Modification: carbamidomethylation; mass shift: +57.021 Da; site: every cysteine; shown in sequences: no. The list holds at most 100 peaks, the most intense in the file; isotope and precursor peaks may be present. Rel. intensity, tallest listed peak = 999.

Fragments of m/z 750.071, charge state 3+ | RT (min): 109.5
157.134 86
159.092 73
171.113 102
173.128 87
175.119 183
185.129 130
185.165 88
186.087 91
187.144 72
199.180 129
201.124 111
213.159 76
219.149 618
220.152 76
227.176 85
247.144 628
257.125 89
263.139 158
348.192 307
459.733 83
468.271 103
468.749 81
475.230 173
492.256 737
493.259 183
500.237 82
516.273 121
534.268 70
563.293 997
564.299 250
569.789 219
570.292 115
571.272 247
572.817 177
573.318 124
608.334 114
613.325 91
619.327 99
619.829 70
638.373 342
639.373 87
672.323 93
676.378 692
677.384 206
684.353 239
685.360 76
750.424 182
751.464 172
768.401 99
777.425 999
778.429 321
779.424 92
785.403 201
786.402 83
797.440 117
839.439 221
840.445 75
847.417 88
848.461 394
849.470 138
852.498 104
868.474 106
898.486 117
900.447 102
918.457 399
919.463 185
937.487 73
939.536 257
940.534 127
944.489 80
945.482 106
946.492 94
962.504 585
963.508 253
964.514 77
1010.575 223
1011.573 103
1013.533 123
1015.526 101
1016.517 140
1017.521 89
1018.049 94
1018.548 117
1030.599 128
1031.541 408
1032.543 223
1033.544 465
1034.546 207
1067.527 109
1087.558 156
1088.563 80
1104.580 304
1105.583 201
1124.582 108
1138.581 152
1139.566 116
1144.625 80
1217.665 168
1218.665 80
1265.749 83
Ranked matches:
- FVTPSDSLAILAANATIAPGYR | 99%
PTMs: none; Chemical formula: C102H162N26O31; Bonds covered: 14 of 21; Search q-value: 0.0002; Stretches of unproven order: F1-V2, P4-L8, P19-Y21
Peak annotations: 175.119 is y1, 492.256 is y4, 563.293 is y5, 676.378 is y6, 777.425 is y7, 848.461 is y8, 962.504 is y9, 1033.544 is y10, 1104.580 is y11, 1217.665 is y12, 247.144 is b2, 348.192 is b3, 847.417 is b8, 918.457 is b9, 1031.541 is b10, 1144.625 is b11, 475.230 is y4-NH3, 944.489 is y9-H2O, 945.482 is y9-NH3, 1015.526 is y10-H2O, 1016.517 is y10-NH3, 1087.558 is y11-NH3, 900.447 is b9-H2O, 1013.533 is b10-H2O, 219.149 is a2, 157.134 is int(LA-CO), 173.128 is int(VT-CO), 185.129 is int(LA), 186.087 is int(AN), 199.180 is int(IL-CO), 201.124 is int(VT), 227.176 is int(IL), 257.125 is int(AAN), 500.237 is int(PSDSL), 571.272 is int(PSDSLA), 220.152 is a2 isotope, 493.259 is y4 isotope, 564.299 is y5 isotope, 677.384 is y6 isotope, 778.429 is y7 isotope, 849.470 is y8 isotope, 919.463 is b9 isotope, 946.492 is y9-NH3 isotope, 963.508 is y9 isotope, 964.514 is y9 2nd isotope, 1017.521 is y10-NH3 isotope, 1032.543 is b10 isotope, 1034.546 is y10 isotope, 1088.563 is y11-NH3 isotope, 1105.583 is y11 isotope, 1218.665 is y12 isotope
Likely also present: FDAAHLLAPMAVASTLGLGHVR [z=3] - 468.271 is y4, 638.373 is y6, 768.401 is b7, 839.439 is b8, 939.536 is y9, 1010.575 is y10

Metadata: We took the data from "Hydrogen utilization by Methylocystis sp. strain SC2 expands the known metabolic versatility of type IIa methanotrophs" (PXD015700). The sample under study is from Methylocystis hydrogenophila. The study tests whether the type IIa methanotroph Methylocystis sp. strain SC2 can use hydrogen together with methane to raise biomass and protein yield. Cultures were grown at different CH4/O2 ratios with or without added H2, and their proteomes were compared by label-free proteomics. Recorded for this sample: strain: SC2; material: cells. The peptides come from proteins digested with trypsin. Spectra from Q Exactive.